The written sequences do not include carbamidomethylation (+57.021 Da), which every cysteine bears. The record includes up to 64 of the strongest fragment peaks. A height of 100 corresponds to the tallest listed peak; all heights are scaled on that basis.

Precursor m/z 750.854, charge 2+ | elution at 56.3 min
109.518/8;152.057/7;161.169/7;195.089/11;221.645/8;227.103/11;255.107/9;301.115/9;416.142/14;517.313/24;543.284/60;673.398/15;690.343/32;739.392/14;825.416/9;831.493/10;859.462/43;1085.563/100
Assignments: 517.313 [y4] | 673.398 [y6] | 859.462 [y8] | 1085.563 [y10] | 543.284 [y10^2+] | 301.115 [b4] | 416.142 [b5] | 227.103 [internal PE]
First choice: GDGADPEGEGVTLQR (prob. 0.90)
PTMs: none
Share of listed intensity explained: 70%
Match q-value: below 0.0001
Source protein: Large neutral amino acids transporter small subunit 1 (Slc7a5, Q9Z127)
Position in protein: 35-49
Taxon: Mus musculus
Residues the ladder does not order: G1-A4, P6-E7, G8-E9, G10-V11, T12-R15

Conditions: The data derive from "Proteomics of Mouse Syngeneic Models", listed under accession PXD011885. The sample originates from Mus musculus. Recorded for this sample: strain: EMT6; tumor type: breast cancer; extract: membrane-enriched fraction. Proteolysis was carried out with trypsin. Instrument = Q Exactive; fragmentation = HCD.